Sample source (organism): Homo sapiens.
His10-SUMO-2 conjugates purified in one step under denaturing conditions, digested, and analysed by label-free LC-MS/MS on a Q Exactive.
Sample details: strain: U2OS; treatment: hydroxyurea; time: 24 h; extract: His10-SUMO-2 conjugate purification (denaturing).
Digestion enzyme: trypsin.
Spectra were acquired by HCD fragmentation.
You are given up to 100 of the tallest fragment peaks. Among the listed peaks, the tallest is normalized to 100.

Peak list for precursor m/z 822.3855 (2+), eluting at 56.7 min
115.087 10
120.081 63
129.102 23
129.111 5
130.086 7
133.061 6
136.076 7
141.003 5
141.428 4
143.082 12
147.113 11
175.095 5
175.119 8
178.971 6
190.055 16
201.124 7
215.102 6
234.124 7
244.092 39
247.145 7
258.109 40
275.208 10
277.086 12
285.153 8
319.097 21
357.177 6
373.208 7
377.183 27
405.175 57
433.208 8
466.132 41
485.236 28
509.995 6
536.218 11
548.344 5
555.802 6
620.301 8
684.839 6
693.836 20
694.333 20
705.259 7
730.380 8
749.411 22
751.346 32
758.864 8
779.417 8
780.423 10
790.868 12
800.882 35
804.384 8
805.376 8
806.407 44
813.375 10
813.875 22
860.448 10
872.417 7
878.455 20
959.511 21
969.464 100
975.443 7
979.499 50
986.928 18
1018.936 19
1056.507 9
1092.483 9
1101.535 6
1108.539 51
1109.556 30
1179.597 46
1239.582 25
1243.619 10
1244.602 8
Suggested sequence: (+43.01)-VDFMETENSSSVKK, probability 99%
Modifications: carbamylation on the N-terminus; Molecular formula: C68H110N18O27S; Calculated monoisotopic mass: 1642.7509 Da; Precursor mass error: +3.4 ppm; Explained intensity: 48%; Cleavages seen: 10 of 13; Source protein: RecQ-like DNA helicase BLM (BLM, P54132); Stretches of unproven order: N8-S9, S10-V12
Marked peaks: a1 at 115.087; imm F at 120.081; y1-H2O at 129.102; y1-NH3 at 130.086; b1 at 143.082; y1 at 147.113; int EN at 244.092; b2 at 258.109; y2 at 275.208; a3 at 377.183; b3 at 405.175; b4 at 536.218; y5 at 548.344; y11 2+ at 620.301; y12-H2O 2+ at 684.839; y12 2+ at 693.836; y12 2+ iso1 at 694.333; y7 at 749.411; y13 2+ at 751.346; parent-H2O 2+ at 813.375; parent-NH3 2+ at 813.875; y8-H2O at 860.448; y8 at 878.455; y9 at 979.499; y10 at 1108.539; y11 at 1239.582